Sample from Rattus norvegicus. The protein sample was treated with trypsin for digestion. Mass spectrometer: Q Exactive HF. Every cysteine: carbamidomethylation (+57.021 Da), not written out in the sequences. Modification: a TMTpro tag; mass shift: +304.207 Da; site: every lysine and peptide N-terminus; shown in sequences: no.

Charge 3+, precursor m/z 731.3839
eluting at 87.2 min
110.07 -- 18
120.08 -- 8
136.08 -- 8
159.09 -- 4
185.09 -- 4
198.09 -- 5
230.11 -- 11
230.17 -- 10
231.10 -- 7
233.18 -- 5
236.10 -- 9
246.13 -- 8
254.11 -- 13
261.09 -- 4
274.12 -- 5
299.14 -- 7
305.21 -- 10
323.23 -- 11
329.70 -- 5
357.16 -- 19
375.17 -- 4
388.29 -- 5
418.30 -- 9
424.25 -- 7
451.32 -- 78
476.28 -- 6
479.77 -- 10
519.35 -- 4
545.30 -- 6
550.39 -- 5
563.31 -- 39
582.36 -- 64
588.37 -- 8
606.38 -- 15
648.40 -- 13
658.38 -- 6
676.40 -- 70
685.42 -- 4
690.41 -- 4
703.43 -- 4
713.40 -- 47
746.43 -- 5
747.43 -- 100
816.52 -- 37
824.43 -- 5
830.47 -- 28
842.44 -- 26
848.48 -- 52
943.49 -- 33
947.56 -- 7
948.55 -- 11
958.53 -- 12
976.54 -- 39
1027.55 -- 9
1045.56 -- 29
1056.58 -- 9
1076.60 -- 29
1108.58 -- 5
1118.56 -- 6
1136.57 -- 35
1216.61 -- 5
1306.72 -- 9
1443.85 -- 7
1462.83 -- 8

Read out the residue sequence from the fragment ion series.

The precursor sits at m/z 731.3839 with charge 3+, so the neutral mass is 2191.130 Da.

y series read C-terminus first; origin at water plus a proton (19.018):
y1 451.32: +432.30 = K(+304.21)
y2 582.36: +131.04 = M
y3 713.40: +131.04 = M
y4 842.44: +129.04 = E
y5 943.49: +101.05 = T
y6 1056.58: +113.09 = L/I
y7 1216.61: +160.03 = C(+57.02)
Subtract the last y ion from the whole peptide (MH+): 975.53 = residues not identified by this step

The b-ion series, read from the N-terminus, with a start of 1.007 (one proton):
b2 476.28: +475.27 = possibly G + N, after taking off the terminal +304.21
b3 563.31: +87.03 = S
b4 676.40: +113.09 = L/I
b5 747.43: +71.03 = A
b6 848.48: +101.05 = T
b7 976.54: +128.06 = Q
b8 1136.57: +160.03 = C(+57.02)

The steps fix <475.27>SLATQCLTEMMK, where a mass stands for residues that they leave open. L is written for L/I.

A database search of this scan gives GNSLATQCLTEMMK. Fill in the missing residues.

475.27 Da is [TMTpro]-GN, whose residues add up to 475.272.
The peptide's calculated mass is 2191.130 Da.

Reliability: 99%
Peak labels:
mz,ion
451.32,y1
582.36,y2
713.40,y3
842.44,y4
943.49,y5
1056.58,y6
1216.61,y7
476.28,b2
563.31,b3
676.40,b4
747.43,b5
848.48,b6
976.54,b7
1136.57,b8
824.43,y4-H2O
545.30,b3-H2O
658.38,b4-H2O
830.47,b6-H2O
958.53,b7-H2O
1118.56,b8-H2O
648.40,a4
1108.58,a8
230.11,TQ internal
231.10,TE internal
246.13,CL-CO internal
261.09,EM internal
274.12,CL internal
357.16,CLT-H2O internal
375.17,CLT internal
305.21,cleaved tag